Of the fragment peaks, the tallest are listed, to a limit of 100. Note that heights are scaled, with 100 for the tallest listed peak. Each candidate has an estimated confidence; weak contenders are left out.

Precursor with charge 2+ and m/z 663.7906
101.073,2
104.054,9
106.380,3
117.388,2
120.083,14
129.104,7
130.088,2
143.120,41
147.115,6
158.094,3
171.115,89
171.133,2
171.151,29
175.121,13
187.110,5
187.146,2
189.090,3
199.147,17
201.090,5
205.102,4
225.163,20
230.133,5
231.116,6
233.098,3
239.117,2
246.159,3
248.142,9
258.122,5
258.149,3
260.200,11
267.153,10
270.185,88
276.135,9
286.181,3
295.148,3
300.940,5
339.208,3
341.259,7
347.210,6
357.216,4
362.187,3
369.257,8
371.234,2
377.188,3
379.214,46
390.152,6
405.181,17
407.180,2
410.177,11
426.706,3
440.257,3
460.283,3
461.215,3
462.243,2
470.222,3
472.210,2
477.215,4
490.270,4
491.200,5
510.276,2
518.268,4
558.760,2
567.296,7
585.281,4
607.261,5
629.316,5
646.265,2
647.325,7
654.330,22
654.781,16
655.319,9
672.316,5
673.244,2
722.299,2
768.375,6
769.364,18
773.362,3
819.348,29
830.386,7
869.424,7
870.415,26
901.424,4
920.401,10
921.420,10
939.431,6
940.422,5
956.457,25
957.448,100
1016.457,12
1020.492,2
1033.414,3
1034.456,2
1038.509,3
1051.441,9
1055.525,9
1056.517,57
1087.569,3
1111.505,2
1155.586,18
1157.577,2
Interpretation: QFMTPDSDEEK (90%)
Mods: none
Molecular formula: C55H83N13O23S
Mass error: +16.6 ppm
Neutral mass: 1325.567 Da
Residues whose order the peaks leave open: Q1-F2, S7-E10
Peak annotations: a1 at 101.073, Imm-M at 104.054, Imm-F at 120.083, y1-H2O at 129.104, y1-NH3 at 130.088, y1 at 147.115, a2 at 248.142, y2-H2O at 258.149, b2 at 276.135, b3-NH3 at 390.152, b3 at 407.180, y7 2+ at 410.177, b4-NH3 at 491.200, y5 at 607.261, prec-H2O 2+ at 654.781, y6 at 722.299, y7 at 819.348, y8 at 920.401, b9-H2O at 1033.414, y9 at 1051.441
Probably mixed in: AVVVSTNSGYTAR, 2+, precursor 662.85. Ions: b2 at 171.115, y1 at 175.121, y2 at 246.159, b3 at 270.185, y3 at 347.210, b4 at 369.257, y4 at 510.276, y5 at 567.296, y6 at 654.330, y7 at 768.375, y8 at 869.424, y9 at 956.457, y10 at 1055.525

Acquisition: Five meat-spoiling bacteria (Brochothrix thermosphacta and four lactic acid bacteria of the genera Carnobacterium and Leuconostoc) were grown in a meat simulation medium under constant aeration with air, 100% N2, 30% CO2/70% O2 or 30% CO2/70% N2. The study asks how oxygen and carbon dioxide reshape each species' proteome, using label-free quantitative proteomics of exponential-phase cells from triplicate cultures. Sample details: material: bacterial cells; medium: meat simulation medium; time: exponential growth phase. For digestion, trypsin was used. The peptide ions were fragmented by HCD; the mass spectrometer was Q Exactive HF-X.